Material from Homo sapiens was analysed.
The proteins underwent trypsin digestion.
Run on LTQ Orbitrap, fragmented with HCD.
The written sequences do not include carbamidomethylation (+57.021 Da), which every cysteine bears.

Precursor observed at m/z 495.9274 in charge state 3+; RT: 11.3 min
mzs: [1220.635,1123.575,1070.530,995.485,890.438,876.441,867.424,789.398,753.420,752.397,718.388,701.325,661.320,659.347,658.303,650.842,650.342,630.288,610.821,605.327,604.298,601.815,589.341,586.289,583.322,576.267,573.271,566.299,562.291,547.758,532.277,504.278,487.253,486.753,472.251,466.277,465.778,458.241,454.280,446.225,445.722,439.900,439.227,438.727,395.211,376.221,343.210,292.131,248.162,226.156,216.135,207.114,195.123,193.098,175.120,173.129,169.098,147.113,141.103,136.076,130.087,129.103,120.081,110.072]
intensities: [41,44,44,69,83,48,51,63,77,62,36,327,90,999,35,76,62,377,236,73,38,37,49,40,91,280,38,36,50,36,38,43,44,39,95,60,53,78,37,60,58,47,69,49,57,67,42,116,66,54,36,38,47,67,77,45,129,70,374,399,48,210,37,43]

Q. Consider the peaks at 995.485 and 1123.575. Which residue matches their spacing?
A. Peak-to-peak difference 128.090; matches lysine (K), residue mass 128.095.

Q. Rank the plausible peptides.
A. APPPKQDFTQGATK (near certain)

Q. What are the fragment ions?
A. immonium F 120.081 | y1-H2O 129.103 | y1-NH3 130.087 | a2 141.103 | y1 147.113 | b2 169.098 | PK internal 226.156 | y2 248.162 | y4 376.221 | y12^3 439.900 | y13^3 472.251 | y5-NH3 487.253 | y5 504.278 | y10^2 562.291 | PPKQD internal 566.299 | y11-H2O^2 601.815 | y6 605.327 | y11^2 610.821 | y12-H2O^2 650.342 | y12-H2O^2 iso1 650.842 | y12^2 659.347 | y7 752.397 | y8 867.424 | y9 995.485 | y10 1123.575 | y11 1220.635